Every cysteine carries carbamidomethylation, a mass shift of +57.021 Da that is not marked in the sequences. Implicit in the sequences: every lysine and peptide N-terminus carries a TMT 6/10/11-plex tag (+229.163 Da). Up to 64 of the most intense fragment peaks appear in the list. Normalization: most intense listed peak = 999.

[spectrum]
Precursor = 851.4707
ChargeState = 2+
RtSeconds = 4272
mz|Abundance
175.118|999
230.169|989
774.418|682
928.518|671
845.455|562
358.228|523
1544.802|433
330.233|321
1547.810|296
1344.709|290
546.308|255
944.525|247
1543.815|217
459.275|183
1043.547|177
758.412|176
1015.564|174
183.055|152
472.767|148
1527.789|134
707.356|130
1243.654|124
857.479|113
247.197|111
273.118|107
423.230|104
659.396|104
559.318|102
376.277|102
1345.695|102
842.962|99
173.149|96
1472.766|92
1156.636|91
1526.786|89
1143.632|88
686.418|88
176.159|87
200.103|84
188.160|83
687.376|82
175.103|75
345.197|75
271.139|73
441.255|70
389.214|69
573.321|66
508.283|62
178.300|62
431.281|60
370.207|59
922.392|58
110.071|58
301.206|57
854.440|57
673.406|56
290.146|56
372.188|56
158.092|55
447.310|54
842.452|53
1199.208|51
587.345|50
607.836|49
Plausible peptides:
* QTSLDAVAQAVVDR (near certain)
Modified residues: only the fixed ones; Calculated monoisotopic mass: 1700.9260 Da; Bond coverage: 12 of 13; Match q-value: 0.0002; Observed mass: 1700.927 Da
Ions assigned: 158.092 = y1-NH3, 175.118 = y1, 200.103 = AQ internal, 230.169 = whole tag, 271.139 = AQA internal, 273.118 = y2-NH3, 290.146 = y2, 330.233 = a1, 358.228 = b1, 370.207 = AVAQ internal, 372.188 = y3-NH3, 389.214 = y3, 431.281 = a2, 459.275 = b2, 546.308 = b3, 559.318 = y5, 659.396 = b4, 687.376 = y6, 758.412 = y7, 774.418 = b5, 842.962 = p-NH3(2+), 845.455 = b6, 857.479 = y8, 928.518 = y9, 944.525 = b7, 1015.564 = b8, 1043.547 = y10, 1156.636 = y11, 1243.654 = y12, 1344.709 = y13

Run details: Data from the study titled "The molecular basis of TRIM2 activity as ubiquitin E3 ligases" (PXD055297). Organisms in this study: Homo sapiens and Mus musculus. Conditions of this sample: method: TMT isobaric labelling, high pH reversed-phase fractionation, nanoLC-MS/MS DDA; fraction: fraction 10. The enzyme used for digestion was trypsin. Peptides were fragmented with HCD.